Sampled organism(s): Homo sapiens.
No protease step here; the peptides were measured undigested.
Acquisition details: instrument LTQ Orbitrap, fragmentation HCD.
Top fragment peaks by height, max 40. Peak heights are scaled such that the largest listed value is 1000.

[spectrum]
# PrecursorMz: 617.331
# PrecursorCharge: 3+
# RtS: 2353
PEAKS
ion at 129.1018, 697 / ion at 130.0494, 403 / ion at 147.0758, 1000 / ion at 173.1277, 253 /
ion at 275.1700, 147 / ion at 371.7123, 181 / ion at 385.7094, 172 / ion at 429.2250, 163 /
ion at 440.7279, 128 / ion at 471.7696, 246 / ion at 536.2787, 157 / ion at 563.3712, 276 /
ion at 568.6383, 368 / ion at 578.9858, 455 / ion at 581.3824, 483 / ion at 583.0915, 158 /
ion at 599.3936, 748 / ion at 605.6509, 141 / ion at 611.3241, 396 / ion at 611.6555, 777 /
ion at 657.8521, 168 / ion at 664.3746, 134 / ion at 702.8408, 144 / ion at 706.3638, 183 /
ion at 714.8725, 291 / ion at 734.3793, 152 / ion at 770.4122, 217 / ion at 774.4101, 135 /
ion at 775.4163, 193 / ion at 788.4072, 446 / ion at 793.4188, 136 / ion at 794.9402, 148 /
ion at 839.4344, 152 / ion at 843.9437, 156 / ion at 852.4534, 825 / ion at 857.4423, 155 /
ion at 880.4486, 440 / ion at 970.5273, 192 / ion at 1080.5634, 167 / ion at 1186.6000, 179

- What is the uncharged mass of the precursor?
  1848.971 Da; that is (m/z − 1.00728) times 3.

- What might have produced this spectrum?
  DGKDRVVSLSEKNFKQ (confidence 99%)

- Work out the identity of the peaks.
  130.0494: y1-NH3+ | 147.0758: y1+ | 275.1700: y2+ | 385.7094: b7++ | 429.2250: b8++ | 440.7279: y7++ | 536.2787: y4+ | 578.9858: y15+++ | 611.3241: p-H2O+++ | 611.6555: p-NH3+++ | 657.8521: b12++ | 664.3746: y5+ | 706.3638: b13-NH3++ | 714.8725: b13++ | 770.4122: b7+ | 775.4163: y13++ | 788.4072: b14++ | 793.4188: y6+ | 839.4344: b8-H2O+ | 843.9437: b15-NH3++ | 852.4534: b15++ | 857.4423: b8+ | 880.4486: y7+ | 970.5273: b9+ | 1080.5634: y9+ | 1186.6000: b11+